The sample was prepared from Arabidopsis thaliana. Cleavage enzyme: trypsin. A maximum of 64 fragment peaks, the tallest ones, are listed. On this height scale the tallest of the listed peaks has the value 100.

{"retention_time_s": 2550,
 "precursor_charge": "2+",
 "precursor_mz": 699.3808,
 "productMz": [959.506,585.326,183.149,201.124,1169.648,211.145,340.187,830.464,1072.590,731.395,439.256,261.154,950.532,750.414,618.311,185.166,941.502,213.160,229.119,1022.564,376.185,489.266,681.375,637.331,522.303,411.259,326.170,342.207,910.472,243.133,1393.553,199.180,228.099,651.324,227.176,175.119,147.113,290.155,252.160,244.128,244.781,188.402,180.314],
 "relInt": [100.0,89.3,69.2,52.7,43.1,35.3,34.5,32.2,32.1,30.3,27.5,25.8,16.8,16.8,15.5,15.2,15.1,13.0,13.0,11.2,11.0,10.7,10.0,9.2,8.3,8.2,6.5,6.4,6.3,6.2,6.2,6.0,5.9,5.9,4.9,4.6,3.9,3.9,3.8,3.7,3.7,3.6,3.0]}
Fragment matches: y(1) +K (147.113); y(2) +N (261.154); y(3) +D (376.185); y(4) +L (489.266); y(5) +E (618.311); y(6) +L (731.395); y(7) +V (830.464); y(8) +E (959.506); y(9) +I (1072.590); y(10) +P (1169.648); y(10)^2 (585.326); b(2) +DI (229.119); b(3) +P (326.170); b(4) +I (439.256); y(2)-17 (244.128); y(8)-18 (941.502); a(2) (201.124); a(4) (411.259); int(IP-28) (183.149); int(VL-28) (185.166); int(IP) (211.145); int(VL) (213.160); int(IE) (243.133); int(PIE) (340.187)
Peptide call: DIPIEVLELDNK (prob. 0.99)
Formula: C62H104N14O22 | Monoisotopic mass: 1396.7450 Da | Precursor mass error: +1.5 ppm
Looks chimeric with: SSAEATVIDIFSR, charge 2, m/z 698.36; its peaks: y(1) (175.119); y(4) (522.303); y(5) (637.331); y(6) (750.414); y(8) (950.532)